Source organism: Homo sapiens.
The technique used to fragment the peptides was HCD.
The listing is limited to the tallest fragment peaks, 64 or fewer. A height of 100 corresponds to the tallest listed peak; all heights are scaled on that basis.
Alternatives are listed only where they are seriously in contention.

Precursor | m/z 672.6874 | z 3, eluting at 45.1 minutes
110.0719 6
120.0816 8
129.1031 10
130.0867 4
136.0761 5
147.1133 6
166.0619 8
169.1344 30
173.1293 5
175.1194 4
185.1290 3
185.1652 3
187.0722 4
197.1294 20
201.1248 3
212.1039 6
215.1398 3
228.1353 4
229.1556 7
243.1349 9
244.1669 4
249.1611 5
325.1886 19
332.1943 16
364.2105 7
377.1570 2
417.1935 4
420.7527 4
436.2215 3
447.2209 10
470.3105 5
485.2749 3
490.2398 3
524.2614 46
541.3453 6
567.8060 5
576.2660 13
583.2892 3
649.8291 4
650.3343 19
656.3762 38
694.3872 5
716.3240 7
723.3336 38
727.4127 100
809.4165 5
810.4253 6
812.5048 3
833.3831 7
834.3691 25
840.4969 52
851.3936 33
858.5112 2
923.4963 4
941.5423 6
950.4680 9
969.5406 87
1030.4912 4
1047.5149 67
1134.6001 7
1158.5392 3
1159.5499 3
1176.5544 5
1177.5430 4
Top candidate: RLTVADALEPVQFEDGQK
Probability: 0.99
Lower-ranked matches: none close
PTMs: none; Formula: C88H142N24O30; Monoisotopic mass: 2015.0324 Da; Taxon: Homo sapiens; Measured neutral mass: 2015.040 Da; Residues whose order the peaks leave open: R1-V4, G16-Q17
Interpreted peaks: [(120.08, "immonium F"), (129.10, "y1-H2O"), (130.09, "y1-NH3"), (147.11, "y1"), (169.13, "int(PV-CO)"), (173.13, "int(TV-CO)"), (185.13, "int(AL)"), (187.07, "int(AD)"), (197.13, "int(PV)"), (201.12, "int(TV)"), (215.14, "int(LT)"), (228.14, "int(VQ)"), (243.13, "int(LE)"), (325.19, "int(PVQ)"), (332.19, "y3"), (364.21, "b7^2+"), (417.19, "y7-H2O^2+"), (420.75, "b8^2+"), (447.22, "y4"), (470.31, "b4"), (485.27, "b9^2+"), (524.26, "y9^2+"), (541.35, "b5"), (576.27, "y5"), (656.38, "b6"), (716.32, "int(PVQFED)"), (723.33, "y6"), (727.41, "b7"), (812.50, "a8"), (833.38, "y7-H2O"), (834.37, "y7-NH3"), (840.50, "b8"), (851.39, "y7"), (941.54, "a9"), (950.47, "y8"), (969.54, "b9"), (1030.49, "y9-NH3"), (1047.51, "y9"), (1158.54, "y10-H2O"), (1159.55, "y10-H2O 13C"), (1176.55, "y10")]